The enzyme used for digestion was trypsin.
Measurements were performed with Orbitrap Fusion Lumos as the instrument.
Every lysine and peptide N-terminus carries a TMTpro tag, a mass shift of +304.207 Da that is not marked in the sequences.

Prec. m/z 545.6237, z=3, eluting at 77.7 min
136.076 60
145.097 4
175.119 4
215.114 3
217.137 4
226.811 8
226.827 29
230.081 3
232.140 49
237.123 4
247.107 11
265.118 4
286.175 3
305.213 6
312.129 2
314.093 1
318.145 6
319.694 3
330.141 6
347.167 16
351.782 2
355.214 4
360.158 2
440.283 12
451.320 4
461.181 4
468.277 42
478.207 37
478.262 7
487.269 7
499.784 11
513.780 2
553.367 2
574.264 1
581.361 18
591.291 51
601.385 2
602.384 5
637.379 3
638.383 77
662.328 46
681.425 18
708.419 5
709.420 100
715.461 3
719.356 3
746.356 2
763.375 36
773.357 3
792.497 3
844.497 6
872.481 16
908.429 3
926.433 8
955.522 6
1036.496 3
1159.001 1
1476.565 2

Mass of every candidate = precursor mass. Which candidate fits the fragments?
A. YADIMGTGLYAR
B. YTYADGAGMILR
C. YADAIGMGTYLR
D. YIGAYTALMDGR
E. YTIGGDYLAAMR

It's D: YIGAYTALMDGR. b and y ion matches: 2 for A, 2 for B, 2 for C, 13 for D and 2 for E.

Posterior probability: 99%
Fragment ions: immonium Y = 136.076, y1 = 175.119, y2-NH3 = 215.114, y2 = 232.140, internal YT-CO = 237.123, internal YT-H2O = 247.107, internal YT = 265.118, internal TAL = 286.175, cleaved tag = 305.213, y3-NH3 = 330.141, y3 = 347.167, internal LMD = 360.158, a1 = 440.283, y4-NH3 = 461.181, b1 = 468.277, y4 = 478.207, a2 = 553.367, y5-NH3 = 574.264, b2 = 581.361, y5 = 591.291, b3 = 638.383, y6 = 662.328, a4 = 681.425, b4 = 709.420, y7-NH3 = 746.356, y7 = 763.375, b5 = 872.481, y8-H2O = 908.429, y8 = 926.433, b6-H2O = 955.522, y10-H2O = 1036.496